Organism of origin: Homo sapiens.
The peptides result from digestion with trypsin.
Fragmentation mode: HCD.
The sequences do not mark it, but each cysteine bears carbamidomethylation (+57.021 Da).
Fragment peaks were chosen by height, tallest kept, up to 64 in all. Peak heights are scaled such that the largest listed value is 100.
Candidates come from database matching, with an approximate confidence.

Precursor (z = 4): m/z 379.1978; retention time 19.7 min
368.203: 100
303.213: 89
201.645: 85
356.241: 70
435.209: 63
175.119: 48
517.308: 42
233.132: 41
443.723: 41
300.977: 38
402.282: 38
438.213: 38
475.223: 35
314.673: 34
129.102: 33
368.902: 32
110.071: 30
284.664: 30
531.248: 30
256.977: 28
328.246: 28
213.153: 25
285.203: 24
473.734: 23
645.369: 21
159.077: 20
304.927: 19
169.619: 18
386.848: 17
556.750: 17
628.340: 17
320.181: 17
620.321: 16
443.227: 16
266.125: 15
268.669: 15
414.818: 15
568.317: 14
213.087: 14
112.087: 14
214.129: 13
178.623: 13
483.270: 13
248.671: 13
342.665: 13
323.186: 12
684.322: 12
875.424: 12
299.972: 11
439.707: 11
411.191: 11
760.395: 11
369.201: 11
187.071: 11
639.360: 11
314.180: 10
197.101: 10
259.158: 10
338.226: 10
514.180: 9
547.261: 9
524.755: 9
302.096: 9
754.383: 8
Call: RKAPDADDQDVKR - confident
Modified residues: none
Mass error: -1.6 ppm
Share of listed intensity explained: 60%
Cleavages seen: 11 of 12
Protein: Zinc finger protein 830 (ZNF830, Q96NB3)
Measured neutral mass: 1512.762 Da
Stretches of unproven order: R1-K2
Explained peaks:
- y1, 175.12
- y2, 303.21
- y3, 402.28
- y3^2, 201.65
- y4, 517.31
- y4^2, 259.16
- y5, 645.37
- y5^2, 323.19
- y6, 760.40
- y7, 875.42
- y7^2, 438.21
- y8^2, 473.73
- y9^2, 531.25
- y10^3, 386.85
- b2, 285.20
- b3, 356.24
- b3^2, 178.62
- b5, 568.32
- b5^2, 284.66
- b6, 639.36
- b6^2, 320.18
- b7, 754.38
- b8^2, 435.21
- b10^2, 556.75
- y5-NH3, 628.34
- y5-H2O^2, 314.18
- y5-NH3^2, 314.67
- b3-H2O, 338.23
- b3-H2O^2, 169.62
- a3, 328.25
- DA-CO internal, 159.08
- DA internal, 187.07
- PD internal, 213.09
- DAD internal, 302.10
- PDADD internal, 514.18
- immonium R-NH3, 112.09